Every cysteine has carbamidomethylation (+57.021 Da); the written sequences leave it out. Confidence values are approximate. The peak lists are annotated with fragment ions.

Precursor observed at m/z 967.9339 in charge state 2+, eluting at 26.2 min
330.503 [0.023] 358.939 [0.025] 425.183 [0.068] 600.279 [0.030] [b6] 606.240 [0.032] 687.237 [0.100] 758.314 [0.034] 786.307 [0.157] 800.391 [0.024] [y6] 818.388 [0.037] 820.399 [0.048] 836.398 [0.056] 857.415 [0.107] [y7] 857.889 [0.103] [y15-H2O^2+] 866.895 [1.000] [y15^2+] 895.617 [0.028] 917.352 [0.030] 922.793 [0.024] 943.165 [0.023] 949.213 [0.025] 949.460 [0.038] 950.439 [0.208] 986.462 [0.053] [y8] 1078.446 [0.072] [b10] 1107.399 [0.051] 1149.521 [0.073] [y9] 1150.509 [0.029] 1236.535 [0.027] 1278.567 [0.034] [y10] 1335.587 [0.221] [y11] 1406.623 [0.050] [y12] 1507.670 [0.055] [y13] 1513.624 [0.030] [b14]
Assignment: MAPQTAGEYEGTNYQFK, 0.99
Calculated monoisotopic mass: 1933.8516 Da; Precursor error: +0.8 ppm; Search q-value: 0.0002; Stretches of unproven order: M1-A2, P3-Q4, T12-Y14, Q15-K17

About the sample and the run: Taxonomy: Staphylococcus aureus. Recorded for this sample: strain: USA300 JE2; material: cells; medium: tryptic soy agar with 100 mM MgCl2; time: 24 h growth; extract: streptavidin enrichment of probe-labelled proteins. enzyme=trypsin. The peptide ions were fragmented by CID; the mass spectrometer was LTQ Orbitrap.